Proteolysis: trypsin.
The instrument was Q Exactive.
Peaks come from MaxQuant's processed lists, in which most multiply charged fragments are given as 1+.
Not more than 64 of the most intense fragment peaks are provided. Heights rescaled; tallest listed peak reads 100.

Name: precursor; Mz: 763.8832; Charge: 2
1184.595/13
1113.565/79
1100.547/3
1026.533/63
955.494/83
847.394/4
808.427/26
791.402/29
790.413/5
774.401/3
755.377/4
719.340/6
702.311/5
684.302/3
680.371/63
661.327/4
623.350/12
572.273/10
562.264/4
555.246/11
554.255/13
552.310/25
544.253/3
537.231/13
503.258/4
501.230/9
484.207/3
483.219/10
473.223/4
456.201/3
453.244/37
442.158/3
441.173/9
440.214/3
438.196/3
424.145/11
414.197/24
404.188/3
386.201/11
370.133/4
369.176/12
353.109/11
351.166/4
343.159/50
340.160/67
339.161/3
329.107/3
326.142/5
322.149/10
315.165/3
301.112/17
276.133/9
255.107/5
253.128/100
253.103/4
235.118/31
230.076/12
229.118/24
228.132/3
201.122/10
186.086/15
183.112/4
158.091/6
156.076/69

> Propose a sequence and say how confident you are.
LDNASAFQGAVISPH (very high)

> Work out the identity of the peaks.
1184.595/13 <y12>
1113.565/79 <y11>
1100.547/3 <?>
1026.533/63 <y10>
955.494/83 <y9>
847.394/4 <b8>
808.427/26 <y8>
791.402/29 <y8-NH3>
790.413/5 <y8-H2O>
774.401/3 <?>
755.377/4 <?>
719.340/6 <b7>
702.311/5 <b7-NH3>
684.302/3 <?>
680.371/63 <y7>
661.327/4 <?>
623.350/12 <y6>
572.273/10 <?>
562.264/4 <?>
555.246/11 <?>
554.255/13 <b6-H2O>
552.310/25 <y5>
544.253/3 <?>
537.231/13 <?>
503.258/4 <?>
501.230/9 <b5>
484.207/3 <b5-NH3>
483.219/10 <b5-H2O>
473.223/4 <?>
456.201/3 <?>
453.244/37 <y4>
442.158/3 <?>
441.173/9 <?>
440.214/3 <?>
438.196/3 <?>
424.145/11 <?>
414.197/24 <b4>
404.188/3 <?>
386.201/11 <a4>
370.133/4 <?>
369.176/12 <?>
353.109/11 <?>
351.166/4 <?>
343.159/50 <b3>
340.160/67 <y3>
339.161/3 <?>
329.107/3 <?>
326.142/5 <?>
322.149/10 <y3-H2O>
315.165/3 <a3>
301.112/17 <internal DNA>
276.133/9 <internal FQ>
255.107/5 <?>
253.128/100 <y2>
253.103/4 <?>
235.118/31 <y2-H2O>
230.076/12 <internal DN>
229.118/24 <b2>
228.132/3 <internal GAV>
201.122/10 <a2>
186.086/15 <internal NA>
183.112/4 <?>
158.091/6 <internal NA-CO>
156.076/69 <y1>

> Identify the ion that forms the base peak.
That's y2 at m/z 253.128, in other words the last 2 residues (PH), charge 1+.

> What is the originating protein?
Pyruvate carboxylase, mitochondrial (PC, P11498), residues 407 to 421.